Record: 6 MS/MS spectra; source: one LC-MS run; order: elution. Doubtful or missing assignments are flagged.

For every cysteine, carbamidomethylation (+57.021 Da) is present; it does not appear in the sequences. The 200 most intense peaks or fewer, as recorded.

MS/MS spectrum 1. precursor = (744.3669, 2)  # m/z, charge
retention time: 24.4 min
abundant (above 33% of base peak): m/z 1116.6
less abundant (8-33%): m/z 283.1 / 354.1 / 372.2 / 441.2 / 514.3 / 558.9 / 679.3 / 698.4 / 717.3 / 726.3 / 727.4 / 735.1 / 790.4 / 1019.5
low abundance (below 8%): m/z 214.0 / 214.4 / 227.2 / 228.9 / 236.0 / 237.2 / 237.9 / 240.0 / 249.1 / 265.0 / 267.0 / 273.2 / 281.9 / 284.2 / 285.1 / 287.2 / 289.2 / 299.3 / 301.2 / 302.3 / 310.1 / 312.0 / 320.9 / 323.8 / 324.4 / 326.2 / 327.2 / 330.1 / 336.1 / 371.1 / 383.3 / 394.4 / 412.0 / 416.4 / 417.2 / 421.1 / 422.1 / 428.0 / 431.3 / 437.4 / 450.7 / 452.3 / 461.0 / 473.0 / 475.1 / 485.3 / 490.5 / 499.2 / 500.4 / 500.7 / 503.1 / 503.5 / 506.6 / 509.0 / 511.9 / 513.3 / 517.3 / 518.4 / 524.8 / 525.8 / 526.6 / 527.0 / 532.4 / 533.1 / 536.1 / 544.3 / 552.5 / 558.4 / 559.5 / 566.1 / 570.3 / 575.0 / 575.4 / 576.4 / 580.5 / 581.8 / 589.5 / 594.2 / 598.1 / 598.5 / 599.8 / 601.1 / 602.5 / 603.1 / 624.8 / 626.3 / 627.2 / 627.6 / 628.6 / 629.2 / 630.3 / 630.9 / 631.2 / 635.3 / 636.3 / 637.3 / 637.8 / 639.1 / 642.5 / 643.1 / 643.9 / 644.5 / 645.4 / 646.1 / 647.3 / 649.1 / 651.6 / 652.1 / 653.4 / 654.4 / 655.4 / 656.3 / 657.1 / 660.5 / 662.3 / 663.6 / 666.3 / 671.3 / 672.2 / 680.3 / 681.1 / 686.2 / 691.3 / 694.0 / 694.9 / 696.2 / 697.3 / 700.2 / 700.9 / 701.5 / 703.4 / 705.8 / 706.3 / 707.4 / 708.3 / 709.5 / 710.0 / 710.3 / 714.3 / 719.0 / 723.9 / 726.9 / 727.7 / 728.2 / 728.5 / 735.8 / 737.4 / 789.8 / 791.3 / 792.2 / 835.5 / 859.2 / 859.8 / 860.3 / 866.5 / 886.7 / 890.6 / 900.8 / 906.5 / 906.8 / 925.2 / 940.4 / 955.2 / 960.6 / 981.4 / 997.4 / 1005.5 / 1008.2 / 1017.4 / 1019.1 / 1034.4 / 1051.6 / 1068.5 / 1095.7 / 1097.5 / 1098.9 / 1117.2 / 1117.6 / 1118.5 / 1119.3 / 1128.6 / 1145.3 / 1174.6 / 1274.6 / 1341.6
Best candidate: VNSAPP[Oxidation]AAESQVSSK, 70%
Identified fragments: 1019.5 = y10, 1116.6 = y11 +P, 558.9 = y11++, 1274.6 = y13 +SA, 301.2 = b3 +VNS, 372.2 = b4 +A, 653.4 = b7 +PP[Oxidation]A, 940.4 = b10 +AES, 1068.5 = b11 +Q, 1341.6 = b14 +VSS, 283.1 = b3-H2O, 354.1 = b4-H2O, 706.3 = b8-H2O, 707.4 = b8-NH3, 273.2 = a3, 441.2 = a5, 735.1 = p-H2O++, 654.4 = b7 M+1

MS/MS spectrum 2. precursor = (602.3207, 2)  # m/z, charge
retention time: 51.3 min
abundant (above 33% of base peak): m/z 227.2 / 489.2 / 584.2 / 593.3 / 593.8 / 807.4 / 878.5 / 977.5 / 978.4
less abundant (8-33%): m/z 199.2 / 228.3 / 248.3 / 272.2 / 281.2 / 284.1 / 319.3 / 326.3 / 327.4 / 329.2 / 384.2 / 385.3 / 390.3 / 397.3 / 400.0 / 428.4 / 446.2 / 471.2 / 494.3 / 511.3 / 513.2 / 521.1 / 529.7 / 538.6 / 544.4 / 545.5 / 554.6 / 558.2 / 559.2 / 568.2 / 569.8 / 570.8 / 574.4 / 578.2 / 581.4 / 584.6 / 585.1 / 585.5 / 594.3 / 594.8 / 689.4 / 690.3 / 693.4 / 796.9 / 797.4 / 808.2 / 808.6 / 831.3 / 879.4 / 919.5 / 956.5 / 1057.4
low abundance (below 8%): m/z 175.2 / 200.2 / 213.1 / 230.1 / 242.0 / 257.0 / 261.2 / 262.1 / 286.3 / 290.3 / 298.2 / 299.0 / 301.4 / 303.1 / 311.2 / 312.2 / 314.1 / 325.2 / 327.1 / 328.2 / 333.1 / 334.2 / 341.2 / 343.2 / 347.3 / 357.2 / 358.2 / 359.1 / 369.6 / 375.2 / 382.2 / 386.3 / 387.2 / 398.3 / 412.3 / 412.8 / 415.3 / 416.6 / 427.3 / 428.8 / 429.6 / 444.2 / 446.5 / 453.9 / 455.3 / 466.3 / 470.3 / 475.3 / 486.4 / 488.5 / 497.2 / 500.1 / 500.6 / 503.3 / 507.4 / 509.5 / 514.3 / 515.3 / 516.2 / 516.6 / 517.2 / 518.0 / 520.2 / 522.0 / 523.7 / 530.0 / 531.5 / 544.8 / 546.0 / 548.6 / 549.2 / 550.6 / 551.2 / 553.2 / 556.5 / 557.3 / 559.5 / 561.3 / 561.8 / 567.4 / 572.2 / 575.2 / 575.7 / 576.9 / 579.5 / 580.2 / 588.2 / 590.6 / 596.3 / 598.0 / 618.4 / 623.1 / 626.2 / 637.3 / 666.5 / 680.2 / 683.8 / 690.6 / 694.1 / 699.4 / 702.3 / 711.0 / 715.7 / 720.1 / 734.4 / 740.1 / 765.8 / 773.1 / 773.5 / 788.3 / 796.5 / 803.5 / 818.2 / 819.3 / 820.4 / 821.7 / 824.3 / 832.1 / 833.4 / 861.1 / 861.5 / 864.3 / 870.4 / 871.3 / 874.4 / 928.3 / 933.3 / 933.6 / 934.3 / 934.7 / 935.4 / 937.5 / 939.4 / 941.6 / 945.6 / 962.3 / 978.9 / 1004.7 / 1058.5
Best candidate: ILVANN[Deamidated]GMAATK, 99%
Calculated mass: 1202.6329 Da
Mass error: -5.0 ppm
From protein: Acetyl-CoA carboxylase (AB1Y20_014521, A0AB34IBJ9)
Protein positions: 87-98
Protein's organism: Prymnesium parvum
Order taken from the database: G7-M8, T11-K12
Identified fragments: 248.3 = y2 +TK, 319.3 = y3 +A, 390.3 = y4 +A, 578.2 = y6 +GM, 693.4 = y7 +N[Deamidated], 807.4 = y8 +N, 878.5 = y9 +A, 977.5 = y10 +V, 489.2 = y10++, 227.2 = b2 +IL, 326.3 = b3 +V, 397.3 = b4 +A, 511.3 = b5 +N, 956.5 = b10, 494.3 = b5-NH3, 796.5 = b8-H2O, 797.4 = b8-NH3, 939.4 = b10-NH3, 199.2 = a2, 593.8 = p-H2O++, 398.3 = b4 M+1, 808.2 = y8 M+1, 879.4 = y9 M+1, 978.4 = y10 M+1

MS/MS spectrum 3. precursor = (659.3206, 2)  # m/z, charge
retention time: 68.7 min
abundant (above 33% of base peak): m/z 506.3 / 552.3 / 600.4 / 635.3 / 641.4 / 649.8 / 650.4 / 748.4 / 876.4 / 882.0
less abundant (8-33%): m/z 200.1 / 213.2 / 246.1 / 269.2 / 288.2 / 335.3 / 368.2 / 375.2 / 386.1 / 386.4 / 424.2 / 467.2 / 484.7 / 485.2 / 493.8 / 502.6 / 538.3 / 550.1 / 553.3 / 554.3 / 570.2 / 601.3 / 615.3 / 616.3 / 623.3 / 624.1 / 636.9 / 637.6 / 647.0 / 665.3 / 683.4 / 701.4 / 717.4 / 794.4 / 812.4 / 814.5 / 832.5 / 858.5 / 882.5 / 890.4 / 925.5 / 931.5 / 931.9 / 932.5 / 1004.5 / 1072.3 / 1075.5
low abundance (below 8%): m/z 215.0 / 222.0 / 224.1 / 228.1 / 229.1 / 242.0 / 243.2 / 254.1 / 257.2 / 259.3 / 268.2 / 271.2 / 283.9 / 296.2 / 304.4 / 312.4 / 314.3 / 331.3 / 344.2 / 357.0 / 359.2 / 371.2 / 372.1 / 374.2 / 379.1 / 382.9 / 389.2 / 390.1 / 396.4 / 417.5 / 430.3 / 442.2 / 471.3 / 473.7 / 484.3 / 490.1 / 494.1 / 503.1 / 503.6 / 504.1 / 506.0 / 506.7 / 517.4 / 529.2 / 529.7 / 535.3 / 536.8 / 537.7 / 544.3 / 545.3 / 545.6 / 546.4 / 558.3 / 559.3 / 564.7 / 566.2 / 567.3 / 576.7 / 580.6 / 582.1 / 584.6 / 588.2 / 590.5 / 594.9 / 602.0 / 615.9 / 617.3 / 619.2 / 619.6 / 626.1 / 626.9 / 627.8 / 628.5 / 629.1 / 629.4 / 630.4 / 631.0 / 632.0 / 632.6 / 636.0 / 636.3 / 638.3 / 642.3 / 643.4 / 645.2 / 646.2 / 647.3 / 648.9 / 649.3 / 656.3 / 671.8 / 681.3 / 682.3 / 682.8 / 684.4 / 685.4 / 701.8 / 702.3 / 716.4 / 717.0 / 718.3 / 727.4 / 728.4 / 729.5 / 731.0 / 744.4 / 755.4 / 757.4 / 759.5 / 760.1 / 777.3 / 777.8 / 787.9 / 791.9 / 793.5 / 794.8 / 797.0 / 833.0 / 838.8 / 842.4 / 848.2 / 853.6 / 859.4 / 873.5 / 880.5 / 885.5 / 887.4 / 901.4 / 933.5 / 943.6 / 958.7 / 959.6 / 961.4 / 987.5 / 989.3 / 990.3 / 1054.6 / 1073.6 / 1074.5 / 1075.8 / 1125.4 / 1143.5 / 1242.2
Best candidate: ELAQQIEMEAR, 99%
Calculated mass: 1316.6395 Da
Mass error: -9.7 ppm
From protein: RNA helicase (AB1Y20_017704, A0AB34JP82)
Protein positions: 181-191
Protein's organism: Prymnesium parvum
Order taken from the database: E1-L2
Identified fragments: 246.1 = y2 +AR, 375.2 = y3 +E, 506.3 = y4 +M, 635.3 = y5 +E, 748.4 = y6 +I, 876.4 = y7 +Q, 1004.5 = y8 +Q, 1075.5 = y9 +A, 538.3 = y9++, 243.2 = b2 +EL, 442.2 = b4 +AQ, 570.2 = b5 +Q, 683.4 = b6 +I, 812.4 = b7 +E, 943.6 = b8 +M, 1143.5 = b10 +EA, 296.2 = b3-H2O, 424.2 = b4-H2O, 552.3 = b5-H2O, 794.4 = b7-H2O, 925.5 = b8-H2O, 649.8 = p-H2O++, 684.4 = b6 M+1

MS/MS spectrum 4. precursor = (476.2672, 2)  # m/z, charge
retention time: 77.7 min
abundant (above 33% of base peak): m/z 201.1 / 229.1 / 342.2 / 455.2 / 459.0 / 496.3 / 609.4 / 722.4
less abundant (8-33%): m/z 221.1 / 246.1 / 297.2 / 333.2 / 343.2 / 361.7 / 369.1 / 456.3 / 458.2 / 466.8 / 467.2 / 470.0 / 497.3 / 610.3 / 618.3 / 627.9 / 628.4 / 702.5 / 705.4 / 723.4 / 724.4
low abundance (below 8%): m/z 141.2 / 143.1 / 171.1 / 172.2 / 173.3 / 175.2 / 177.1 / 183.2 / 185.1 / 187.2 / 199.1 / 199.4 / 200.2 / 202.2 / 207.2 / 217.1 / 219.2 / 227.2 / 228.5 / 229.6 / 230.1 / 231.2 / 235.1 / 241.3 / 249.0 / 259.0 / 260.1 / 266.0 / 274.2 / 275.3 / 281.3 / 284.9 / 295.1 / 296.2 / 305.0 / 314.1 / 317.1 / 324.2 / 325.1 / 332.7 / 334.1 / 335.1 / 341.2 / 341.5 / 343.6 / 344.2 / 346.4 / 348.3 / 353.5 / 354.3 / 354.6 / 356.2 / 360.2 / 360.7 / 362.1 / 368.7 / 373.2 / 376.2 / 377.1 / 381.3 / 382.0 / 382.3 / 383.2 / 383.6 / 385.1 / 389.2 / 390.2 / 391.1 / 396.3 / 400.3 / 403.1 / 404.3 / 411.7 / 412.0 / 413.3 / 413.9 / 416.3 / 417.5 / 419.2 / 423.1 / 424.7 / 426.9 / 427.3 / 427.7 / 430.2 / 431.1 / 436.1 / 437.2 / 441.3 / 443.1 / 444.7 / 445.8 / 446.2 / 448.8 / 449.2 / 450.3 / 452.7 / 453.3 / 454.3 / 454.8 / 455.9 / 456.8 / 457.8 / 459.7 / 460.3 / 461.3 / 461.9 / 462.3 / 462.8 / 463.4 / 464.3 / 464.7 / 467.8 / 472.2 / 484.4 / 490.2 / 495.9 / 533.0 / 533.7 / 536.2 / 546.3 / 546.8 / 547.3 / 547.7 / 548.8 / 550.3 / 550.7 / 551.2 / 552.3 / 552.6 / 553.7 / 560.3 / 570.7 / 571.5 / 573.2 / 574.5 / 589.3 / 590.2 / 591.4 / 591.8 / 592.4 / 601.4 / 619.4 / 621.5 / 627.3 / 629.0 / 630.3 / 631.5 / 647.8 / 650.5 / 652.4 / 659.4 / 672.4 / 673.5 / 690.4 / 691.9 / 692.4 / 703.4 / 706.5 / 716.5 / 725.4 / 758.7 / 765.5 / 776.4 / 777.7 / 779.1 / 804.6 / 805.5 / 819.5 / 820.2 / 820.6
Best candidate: DLLLYSAR selected as M+1, 99%
Calculated mass: 949.5233 Da
From protein: ABC transporter domain-containing protein (AB1Y20_013293, A0AB34IN09)
Protein positions: 316-323
Protein's organism: Prymnesium parvum
Order taken from the database: D1-L2
Identified fragments: 175.2 = y1 +R, 246.1 = y2 +A, 333.2 = y3 +S, 496.3 = y4 +Y, 609.4 = y5 +L, 722.4 = y6 +L, 361.7 = y6++, 229.1 = b2 +DL, 342.2 = b3 +L, 455.2 = b4 +L, 618.3 = b5 +Y, 705.4 = b6 +S, 776.4 = b7 +A, 592.4 = y5-NH3, 324.2 = b3-H2O, 201.1 = a2, 466.8 = p-H2O++, 497.3 = y4 M+1, 610.3 = y5 M+1, 619.4 = b5 M+1, 706.5 = b6 M+1, 723.4 = y6 M+1

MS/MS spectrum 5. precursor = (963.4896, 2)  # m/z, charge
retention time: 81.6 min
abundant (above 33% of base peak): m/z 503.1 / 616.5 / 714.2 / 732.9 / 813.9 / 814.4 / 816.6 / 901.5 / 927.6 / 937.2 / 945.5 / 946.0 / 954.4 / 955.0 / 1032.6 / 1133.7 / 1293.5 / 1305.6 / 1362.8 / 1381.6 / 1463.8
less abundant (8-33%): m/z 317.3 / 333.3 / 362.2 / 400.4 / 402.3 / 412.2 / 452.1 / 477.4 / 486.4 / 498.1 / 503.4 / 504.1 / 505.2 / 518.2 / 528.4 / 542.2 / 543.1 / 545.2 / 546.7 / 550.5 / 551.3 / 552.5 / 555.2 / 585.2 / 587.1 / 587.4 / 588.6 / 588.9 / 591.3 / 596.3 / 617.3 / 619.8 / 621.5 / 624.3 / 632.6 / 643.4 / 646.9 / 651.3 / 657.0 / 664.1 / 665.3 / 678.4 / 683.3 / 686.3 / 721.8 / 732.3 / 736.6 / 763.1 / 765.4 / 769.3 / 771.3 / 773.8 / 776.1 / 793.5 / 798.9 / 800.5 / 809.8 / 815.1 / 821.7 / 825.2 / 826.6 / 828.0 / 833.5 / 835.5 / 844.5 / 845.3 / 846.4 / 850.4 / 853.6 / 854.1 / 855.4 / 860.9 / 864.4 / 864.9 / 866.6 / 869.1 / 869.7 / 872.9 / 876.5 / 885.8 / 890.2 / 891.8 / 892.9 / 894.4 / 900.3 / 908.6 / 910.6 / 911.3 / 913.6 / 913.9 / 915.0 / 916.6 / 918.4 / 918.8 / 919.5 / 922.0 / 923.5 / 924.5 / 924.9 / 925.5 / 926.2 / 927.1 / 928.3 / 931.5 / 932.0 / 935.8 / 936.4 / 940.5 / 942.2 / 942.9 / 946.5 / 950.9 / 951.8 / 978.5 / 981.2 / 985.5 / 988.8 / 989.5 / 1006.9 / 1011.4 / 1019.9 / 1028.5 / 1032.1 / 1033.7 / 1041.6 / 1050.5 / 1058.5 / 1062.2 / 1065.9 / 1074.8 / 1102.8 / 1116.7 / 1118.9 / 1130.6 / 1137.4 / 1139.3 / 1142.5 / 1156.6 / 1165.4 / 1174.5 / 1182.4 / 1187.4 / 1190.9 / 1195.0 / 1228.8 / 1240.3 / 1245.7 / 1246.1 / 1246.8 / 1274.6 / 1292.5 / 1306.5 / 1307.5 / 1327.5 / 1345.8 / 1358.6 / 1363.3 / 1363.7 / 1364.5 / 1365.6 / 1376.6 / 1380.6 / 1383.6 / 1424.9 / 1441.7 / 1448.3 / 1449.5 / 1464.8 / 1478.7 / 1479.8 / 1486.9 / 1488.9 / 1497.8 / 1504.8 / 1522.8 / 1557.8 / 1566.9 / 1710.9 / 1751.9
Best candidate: VVTYTGN[Deamidated]GTSTDIIVASAR, 95%
Calculated mass: 1924.9742 Da
Mass error: -5.0 ppm
From protein: 2-isopropylmalate synthase (AB1Y20_001976, A0AB34J9P6)
Protein positions: 1054-1072
Protein's organism: Prymnesium parvum
Order taken from the database: V1-T3, D12-I13, S17-A18
Identified fragments: 333.3 = y3 +SAR, 503.4 = y5 +VA, 616.5 = y6 +I, 844.5 = y8 +DI, 945.5 = y9 +T, 1032.6 = y10 +S, 1133.7 = y11 +T, 1305.6 = y13 +N[Deamidated]G, 1362.8 = y14 +G, 1463.8 = y15 +T, 813.9 = y16++ +Y, 621.5 = b6, 736.6 = b7 +N[Deamidated], 793.5 = b8 +G, 894.4 = b9 +T, 1522.8 = b15, 1751.9 = b18 +ASA, 876.5 = b9-H2O, 765.4 = a8, 954.4 = p-H2O++, 1033.7 = y10 M+1, 1306.5 = y13 M+1, 1464.8 = y15 M+1

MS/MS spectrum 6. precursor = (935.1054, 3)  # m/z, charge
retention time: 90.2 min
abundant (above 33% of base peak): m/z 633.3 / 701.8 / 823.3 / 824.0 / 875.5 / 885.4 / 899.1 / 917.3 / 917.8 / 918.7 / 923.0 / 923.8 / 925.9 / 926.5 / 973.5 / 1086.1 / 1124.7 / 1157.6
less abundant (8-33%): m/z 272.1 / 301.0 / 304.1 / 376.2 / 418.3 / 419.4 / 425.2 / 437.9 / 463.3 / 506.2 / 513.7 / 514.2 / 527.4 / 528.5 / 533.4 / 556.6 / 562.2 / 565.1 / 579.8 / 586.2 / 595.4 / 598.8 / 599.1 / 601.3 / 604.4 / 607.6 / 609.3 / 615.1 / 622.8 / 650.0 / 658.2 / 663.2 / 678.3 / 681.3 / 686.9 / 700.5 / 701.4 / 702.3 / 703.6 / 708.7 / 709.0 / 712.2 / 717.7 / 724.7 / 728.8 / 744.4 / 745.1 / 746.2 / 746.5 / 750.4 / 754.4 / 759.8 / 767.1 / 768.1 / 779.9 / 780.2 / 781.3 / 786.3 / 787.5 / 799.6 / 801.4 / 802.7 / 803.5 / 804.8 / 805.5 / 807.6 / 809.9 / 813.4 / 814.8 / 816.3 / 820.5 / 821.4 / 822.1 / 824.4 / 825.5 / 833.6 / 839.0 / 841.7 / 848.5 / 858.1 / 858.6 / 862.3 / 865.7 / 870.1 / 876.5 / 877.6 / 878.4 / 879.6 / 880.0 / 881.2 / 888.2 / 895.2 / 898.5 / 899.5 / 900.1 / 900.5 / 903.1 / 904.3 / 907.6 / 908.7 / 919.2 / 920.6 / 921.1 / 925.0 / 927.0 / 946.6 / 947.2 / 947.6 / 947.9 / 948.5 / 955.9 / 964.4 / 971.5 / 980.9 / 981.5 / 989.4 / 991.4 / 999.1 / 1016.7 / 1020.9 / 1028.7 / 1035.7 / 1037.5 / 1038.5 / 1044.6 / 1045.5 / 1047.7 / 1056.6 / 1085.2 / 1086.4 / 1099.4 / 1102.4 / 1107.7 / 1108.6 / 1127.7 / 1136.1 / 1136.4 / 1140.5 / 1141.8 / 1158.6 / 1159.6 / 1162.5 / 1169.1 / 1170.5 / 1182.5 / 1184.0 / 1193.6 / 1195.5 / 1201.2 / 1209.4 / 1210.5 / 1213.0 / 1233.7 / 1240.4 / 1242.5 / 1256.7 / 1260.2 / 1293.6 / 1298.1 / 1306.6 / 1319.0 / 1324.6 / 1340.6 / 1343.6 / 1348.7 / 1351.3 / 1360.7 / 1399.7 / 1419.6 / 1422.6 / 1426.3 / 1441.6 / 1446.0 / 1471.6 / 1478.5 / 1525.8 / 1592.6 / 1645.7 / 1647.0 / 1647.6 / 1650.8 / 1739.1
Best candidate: QCNLDKDVALPAEDADTAELTLDER selected as M+1, 99%
Calculated mass: 2801.3025 Da
From protein: magnesium chelatase (AB1Y20_016567, A0AB34ICV3)
Protein positions: 786-810
Protein's organism: Prymnesium parvum
Order taken from the database: Q1-V8, P11-E13, T21-L22, D23-R25
Identified fragments: 419.4 = y3 +DER, 633.3 = y5 +TL, 746.2 = y6 +L, 875.5 = y7 +E, 946.6 = y8 +A, 1047.7 = y9 +T, 1162.5 = y10 +D, 1233.7 = y11 +A, 1348.7 = y12 +D, 1645.7 = y15 +PAE, 823.3 = y15++, 880.0 = y16++ +L, 973.5 = b8, 1044.6 = b9 +A, 1157.6 = b10 +L, 964.4 = b18++, 876.5 = y7 M+1, 1158.6 = b10 M+1

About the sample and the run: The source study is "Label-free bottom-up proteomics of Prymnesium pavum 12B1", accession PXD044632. The sample comes from Prymnesium parvum. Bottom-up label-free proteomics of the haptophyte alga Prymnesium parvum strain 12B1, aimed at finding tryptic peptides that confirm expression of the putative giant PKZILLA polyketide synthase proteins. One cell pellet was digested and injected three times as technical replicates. Protein cleavage by trypsin. The spectra come from Orbitrap Fusion, and fragmentation was by CID. Expect fragment mass errors of up to 0.5 m/z.